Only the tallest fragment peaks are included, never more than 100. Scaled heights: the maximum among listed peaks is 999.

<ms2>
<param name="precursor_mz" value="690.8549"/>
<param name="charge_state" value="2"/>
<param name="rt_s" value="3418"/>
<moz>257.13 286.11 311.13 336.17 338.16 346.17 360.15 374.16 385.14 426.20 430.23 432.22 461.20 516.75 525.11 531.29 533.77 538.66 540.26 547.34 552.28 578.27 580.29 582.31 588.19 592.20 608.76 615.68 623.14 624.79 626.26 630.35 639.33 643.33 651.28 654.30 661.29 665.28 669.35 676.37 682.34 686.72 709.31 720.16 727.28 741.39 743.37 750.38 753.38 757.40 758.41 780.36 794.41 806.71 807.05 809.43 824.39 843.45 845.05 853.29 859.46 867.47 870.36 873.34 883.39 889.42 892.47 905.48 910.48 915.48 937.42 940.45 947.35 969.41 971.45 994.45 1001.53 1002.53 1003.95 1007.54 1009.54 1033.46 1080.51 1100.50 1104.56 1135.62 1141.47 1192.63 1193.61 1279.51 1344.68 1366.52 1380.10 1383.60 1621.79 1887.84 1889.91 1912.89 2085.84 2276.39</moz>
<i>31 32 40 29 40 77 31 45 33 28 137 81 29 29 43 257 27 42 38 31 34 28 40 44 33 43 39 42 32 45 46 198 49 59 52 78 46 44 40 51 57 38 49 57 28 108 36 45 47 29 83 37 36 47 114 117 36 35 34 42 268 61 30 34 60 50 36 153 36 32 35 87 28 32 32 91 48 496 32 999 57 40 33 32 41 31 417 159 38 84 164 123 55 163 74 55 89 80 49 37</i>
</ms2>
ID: STGGAPTFN[+0.9840]VTVTK
Match confidence: low
Other possibilities: none close
Measured neutral mass: 1379.695 Da
Fragment matches: 547.34: y5; 809.43: y7 +FN[+0.9840]; 910.48: y8 +T; 1007.54: y9 +P; 1135.62: y11 +GA; 1192.63: y12 +G; 374.16: b5; 892.47: y8-H2O; 531.29: y10-NH3^2; 346.17: a5; 682.34: precursor-NH3^2; 461.20: int. PTFN[+0.9840]

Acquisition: The sample was prepared from Homo sapiens. Conditions of this sample: material: esophageal biopsy. Proteins were proteolysed with trypsin. The mass spectrometer used for acquisition was timsTOF Pro 2.